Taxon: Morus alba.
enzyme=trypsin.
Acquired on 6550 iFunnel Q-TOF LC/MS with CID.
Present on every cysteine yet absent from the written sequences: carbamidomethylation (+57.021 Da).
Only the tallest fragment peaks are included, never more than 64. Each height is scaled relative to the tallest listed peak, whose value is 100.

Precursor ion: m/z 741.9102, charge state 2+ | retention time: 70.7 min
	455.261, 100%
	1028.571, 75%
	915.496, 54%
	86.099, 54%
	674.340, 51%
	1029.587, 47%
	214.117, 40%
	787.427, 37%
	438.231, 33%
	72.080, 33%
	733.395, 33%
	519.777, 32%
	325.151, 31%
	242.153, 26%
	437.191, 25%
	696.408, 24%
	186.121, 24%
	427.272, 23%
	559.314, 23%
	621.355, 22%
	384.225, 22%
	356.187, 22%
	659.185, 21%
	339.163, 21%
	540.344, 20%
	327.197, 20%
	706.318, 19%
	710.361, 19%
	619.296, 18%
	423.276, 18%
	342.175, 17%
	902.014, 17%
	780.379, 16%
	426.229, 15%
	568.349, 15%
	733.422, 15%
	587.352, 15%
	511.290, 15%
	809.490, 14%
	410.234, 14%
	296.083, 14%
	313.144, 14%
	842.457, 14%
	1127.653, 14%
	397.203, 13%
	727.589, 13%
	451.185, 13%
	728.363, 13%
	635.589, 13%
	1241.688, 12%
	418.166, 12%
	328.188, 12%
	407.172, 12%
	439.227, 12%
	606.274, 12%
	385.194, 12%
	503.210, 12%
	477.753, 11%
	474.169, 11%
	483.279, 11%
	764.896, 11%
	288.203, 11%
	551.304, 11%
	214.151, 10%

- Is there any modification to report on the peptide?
  None.

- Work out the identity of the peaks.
  288.20 -> y2 | 559.31 -> y5 | 674.34 -> y6 | 787.43 -> y7 | 915.50 -> y8 | 1028.57 -> y9 | 1127.65 -> y10 | 1241.69 -> y11 | 621.36 -> y11++ | 242.15 -> b3 | 356.19 -> b4 | 455.26 -> b5 | 568.35 -> b6 | 696.41 -> b7 | 809.49 -> b8 | 339.16 -> b4-NH3 | 438.23 -> b5-NH3 | 214.15 -> a3 | 733.40 -> p-NH3++ | 214.12 -> int NV | 384.23 -> int GINV | 72.08 -> imm(V) | 86.10 -> imm(L/I)

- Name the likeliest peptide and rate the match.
  AGINVIQIDEAALR, strong, 90%